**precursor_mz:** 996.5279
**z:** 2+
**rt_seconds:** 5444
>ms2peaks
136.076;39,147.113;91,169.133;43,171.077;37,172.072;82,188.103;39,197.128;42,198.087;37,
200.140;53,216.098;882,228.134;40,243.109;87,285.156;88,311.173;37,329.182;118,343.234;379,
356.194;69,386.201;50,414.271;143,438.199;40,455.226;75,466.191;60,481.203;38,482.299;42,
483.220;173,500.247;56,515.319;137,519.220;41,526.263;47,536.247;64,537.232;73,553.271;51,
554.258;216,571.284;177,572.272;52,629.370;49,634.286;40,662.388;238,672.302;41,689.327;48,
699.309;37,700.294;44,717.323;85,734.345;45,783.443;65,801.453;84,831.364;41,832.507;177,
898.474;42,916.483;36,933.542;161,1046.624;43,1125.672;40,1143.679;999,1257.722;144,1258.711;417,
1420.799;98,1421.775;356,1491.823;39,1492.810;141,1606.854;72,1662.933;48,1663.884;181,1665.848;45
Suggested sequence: TNIGNAYN(+0.98)PLTGIFTAPVK
ID confidence: firm
Also possible: none in contention
Calculated mass: 1991.0364 Da
Mass error: +2.4 ppm
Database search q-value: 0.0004
Protein's organism: Dicentrarchus labrax
Marked peaks:
136.076,Imm-Y
147.113,y1
169.133,int PV-28
172.072,int GN
188.103,a2
197.128,int PV
198.087,b2-18
200.140,int NI-28
216.098,b2
228.134,int NI
243.109,int GNA
285.156,int NIG
311.173,b3-18
329.182,b3
343.234,y3
356.194,int IGNA
386.201,b4
414.271,y4
482.299,int PLTGI
483.220,b5-17
500.247,b5
515.319,y5
553.271,b6-18
554.258,b6-17
571.284,b6
629.370,int PLTGIF
662.388,y6
717.323,b7-17
734.345,b7
831.364,b8-18
933.542,y9
1046.624,y10
1125.672,y11-18
1143.679,y11
1258.711,y12
1421.775,y13
1492.810,y14
1606.854,y15
1663.884,y16

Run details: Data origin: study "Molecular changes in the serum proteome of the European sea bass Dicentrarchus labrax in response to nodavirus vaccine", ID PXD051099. Organism: Dicentrarchus labrax. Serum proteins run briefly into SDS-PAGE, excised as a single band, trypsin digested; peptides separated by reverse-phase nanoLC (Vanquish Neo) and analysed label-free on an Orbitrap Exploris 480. Recorded for this sample: material: blood serum. The proteins were cleaved with trypsin. Tandem mass spectra were obtained on Orbitrap Exploris 480.